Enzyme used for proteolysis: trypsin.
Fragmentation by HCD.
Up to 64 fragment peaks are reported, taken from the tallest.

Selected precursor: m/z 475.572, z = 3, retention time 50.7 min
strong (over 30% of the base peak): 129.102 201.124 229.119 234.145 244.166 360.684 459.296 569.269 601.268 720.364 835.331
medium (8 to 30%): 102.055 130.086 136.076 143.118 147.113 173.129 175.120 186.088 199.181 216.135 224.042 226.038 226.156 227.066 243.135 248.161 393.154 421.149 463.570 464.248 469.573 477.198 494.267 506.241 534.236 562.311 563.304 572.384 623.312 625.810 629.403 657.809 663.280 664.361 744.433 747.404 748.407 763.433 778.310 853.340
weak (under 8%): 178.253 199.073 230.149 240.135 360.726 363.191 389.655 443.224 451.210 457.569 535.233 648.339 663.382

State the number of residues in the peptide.
Length: 13 residues.

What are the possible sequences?
EDGHLEDGLSKPK (very strong, 99%)

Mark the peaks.
244.166,y2
459.296,y4
835.331,b8-H2O
129.102,y1-H2O
147.113,y1
421.149,b4-H2O
534.236,b5-H2O
778.310,b7-H2O
226.156,y2-H2O
663.280,b6-H2O
469.573,p-H2O+++
102.055,a1
629.403,y6
853.340,b8
744.433,y7
562.311,y10++
572.384,y5
130.086,y1-NH3
227.066,b2-H2O
648.339,y12++
389.655,b7-H2O++
230.149,y4++